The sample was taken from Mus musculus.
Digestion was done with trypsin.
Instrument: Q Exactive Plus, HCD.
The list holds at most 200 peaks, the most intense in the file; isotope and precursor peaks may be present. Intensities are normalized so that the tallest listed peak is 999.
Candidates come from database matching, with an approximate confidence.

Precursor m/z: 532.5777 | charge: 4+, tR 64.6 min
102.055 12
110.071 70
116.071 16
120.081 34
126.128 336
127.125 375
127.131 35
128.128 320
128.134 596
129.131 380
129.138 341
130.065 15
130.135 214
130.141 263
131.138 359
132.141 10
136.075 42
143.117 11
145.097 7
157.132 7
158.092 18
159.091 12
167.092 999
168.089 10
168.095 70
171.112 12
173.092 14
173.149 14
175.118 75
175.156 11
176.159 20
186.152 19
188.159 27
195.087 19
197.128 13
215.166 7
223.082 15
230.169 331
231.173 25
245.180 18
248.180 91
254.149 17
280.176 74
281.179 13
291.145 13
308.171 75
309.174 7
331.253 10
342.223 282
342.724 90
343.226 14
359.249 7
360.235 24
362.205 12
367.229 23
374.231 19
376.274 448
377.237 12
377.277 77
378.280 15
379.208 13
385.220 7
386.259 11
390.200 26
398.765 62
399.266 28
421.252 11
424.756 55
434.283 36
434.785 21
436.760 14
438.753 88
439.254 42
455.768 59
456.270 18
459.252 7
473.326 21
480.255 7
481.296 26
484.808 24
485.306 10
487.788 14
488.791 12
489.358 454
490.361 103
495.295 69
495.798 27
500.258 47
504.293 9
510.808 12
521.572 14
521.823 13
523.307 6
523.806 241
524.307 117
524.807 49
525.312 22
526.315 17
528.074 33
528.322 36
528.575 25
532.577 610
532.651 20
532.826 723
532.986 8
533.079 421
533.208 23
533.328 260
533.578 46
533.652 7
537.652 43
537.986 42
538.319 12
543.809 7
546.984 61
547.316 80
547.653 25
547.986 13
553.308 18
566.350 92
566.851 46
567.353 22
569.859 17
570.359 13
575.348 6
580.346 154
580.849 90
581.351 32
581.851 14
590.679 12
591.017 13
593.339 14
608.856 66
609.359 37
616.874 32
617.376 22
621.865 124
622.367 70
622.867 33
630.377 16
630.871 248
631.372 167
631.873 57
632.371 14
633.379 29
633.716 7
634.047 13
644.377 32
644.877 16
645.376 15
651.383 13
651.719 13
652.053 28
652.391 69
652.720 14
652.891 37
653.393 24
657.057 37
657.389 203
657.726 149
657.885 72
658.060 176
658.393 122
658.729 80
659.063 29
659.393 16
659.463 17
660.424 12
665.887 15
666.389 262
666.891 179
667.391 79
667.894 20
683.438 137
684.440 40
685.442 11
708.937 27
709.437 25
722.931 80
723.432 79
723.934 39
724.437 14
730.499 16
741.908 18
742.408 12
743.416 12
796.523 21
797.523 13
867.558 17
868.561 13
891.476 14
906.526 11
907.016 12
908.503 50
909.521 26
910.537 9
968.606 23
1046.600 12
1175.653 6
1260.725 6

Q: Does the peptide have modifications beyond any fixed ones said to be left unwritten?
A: Yes. Mods: a TMT 6/10/11-plex tag on the N-terminus, carbamidomethylation on C1, a TMT 6/10/11-plex tag on K2, carbamidomethylation on H10 and a TMT 6/10/11-plex tag on K12.

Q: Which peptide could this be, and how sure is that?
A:
1. [TMT6plex]-C[Carbamidomethyl]K[TMT6plex]ELGITALH[Carbamidomethyl]IK[TMT6plex]	probable, 90%

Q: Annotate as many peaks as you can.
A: E immonium (102.055); H immonium (110.071); reporter (126.128); reporter (127.125); reporter (127.131); reporter (128.128); reporter (128.134); reporter (129.131); reporter (129.138); reporter (130.135); reporter (130.141); reporter (131.138); reporter 13C (132.141); int. LG-CO (143.117); int. TA-CO (145.097); int. LG (171.112); int. TA (173.092); intact tag (230.169); intact tag 13C (231.173); y2²⁺ (245.180); int. LH[Carbamidomethyl]-CO (280.176); int. LH[Carbamidomethyl]-CO 13C (281.179); int. LH[Carbamidomethyl] (308.171); int. LH[Carbamidomethyl] 13C (309.174); y3²⁺ (342.223); y3²⁺ 13C (342.724); y3²⁺ 13C2 (343.226); y1-NH3 (359.249); a1 (362.205); b2²⁺ (374.231); y1 (376.274); y1 13C (377.277); y1 13C2 (378.280); int. ALH[Carbamidomethyl] (379.208); b1 (390.200); y4²⁺ (398.765); y4²⁺ 13C (399.266); int. LH[Carbamidomethyl]I (421.252); y5²⁺ (434.283); y5²⁺ 13C (434.785); b3²⁺ (438.753); b3²⁺ 13C (439.254); int. TALH[Carbamidomethyl] (480.255); y6²⁺ (484.808); y6²⁺ 13C (485.306); y2 (489.358); y2 13C (490.361); b4²⁺ (495.295); b4²⁺ 13C (495.798); b5²⁺ (523.806); b5²⁺ 13C (524.307); b5²⁺ 13C2 (524.807); b5²⁺ 13C3 (525.312); parent-H2O⁴⁺ (528.074); parent-NH3⁴⁺ (528.322); parent-NH3⁴⁺ 13C (528.575); parent⁴⁺ (532.577); parent⁴⁺ 13C (532.826); parent⁴⁺ 13C2 (533.079); parent⁴⁺ 13C3 (533.328); b10³⁺ (546.984); b10³⁺ 13C (547.316); b10³⁺ 13C2 (547.653); b10³⁺ 13C3 (547.986); y8²⁺ (569.859); y8²⁺ 13C (570.359); b6²⁺ (580.346); b6²⁺ 13C (580.849); b6²⁺ 13C2 (581.351); b6²⁺ 13C3 (581.851); b7-H2O²⁺ (621.865); b7-H2O²⁺ 13C (622.367); b7-H2O²⁺ 13C2 (622.867); b7²⁺ (630.871); b7²⁺ 13C (631.372); b7²⁺ 13C2 (631.873); b7²⁺ 13C3 (632.371); b8-H2O²⁺ (657.389); b8-H2O²⁺ 13C (657.885); b8²⁺ (666.389); b8²⁺ 13C (666.891); b8²⁺ 13C2 (667.391); b8²⁺ 13C3 (667.894); y3 (683.438); y3 13C (684.440); y3 13C2 (685.442); b9²⁺ (722.931); b9²⁺ 13C (723.432); b9²⁺ 13C2 (723.934); b9²⁺ 13C3 (724.437); y4 (796.523); y4 13C (797.523); y5 (867.558); y5 13C (868.561); y6 (968.606); b5 (1046.600); b7 (1260.725)

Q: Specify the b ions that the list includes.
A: b1, b2, b3, b4, b5, b6, b7, b8, b9 and b10.